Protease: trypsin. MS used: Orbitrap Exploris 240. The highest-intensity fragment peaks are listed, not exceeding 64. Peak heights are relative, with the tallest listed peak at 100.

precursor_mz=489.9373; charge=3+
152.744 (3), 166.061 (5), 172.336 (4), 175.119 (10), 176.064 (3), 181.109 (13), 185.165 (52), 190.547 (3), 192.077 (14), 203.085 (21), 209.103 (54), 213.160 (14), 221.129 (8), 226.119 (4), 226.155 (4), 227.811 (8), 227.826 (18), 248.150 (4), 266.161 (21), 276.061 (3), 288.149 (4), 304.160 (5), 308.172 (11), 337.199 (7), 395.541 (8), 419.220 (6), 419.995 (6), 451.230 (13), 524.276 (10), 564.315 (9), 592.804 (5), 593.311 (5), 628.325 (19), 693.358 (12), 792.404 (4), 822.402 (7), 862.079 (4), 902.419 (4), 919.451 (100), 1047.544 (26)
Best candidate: LVAHKPEEIFER [0.99]
Mods: none
Calculated monoisotopic mass: 1466.7882 Da
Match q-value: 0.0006
Residues the ladder does not order: L1-V2
Assignments:
175.119,y1
304.160,y2
451.230,y3
226.119,y3++
564.315,y4
693.358,y5
822.402,y6
919.451,y7
1047.544,y8
524.276,y8++
592.804,y9++
395.541,y9+++
628.325,y10++
419.220,y10+++
213.160,b2
902.419,y7-NH3
185.165,a2
181.109,AH-CO internal
209.103,AH internal
226.155,KP internal
266.161,HK internal
308.172,VAH internal
337.199,AHK internal
593.311,y9++ isotope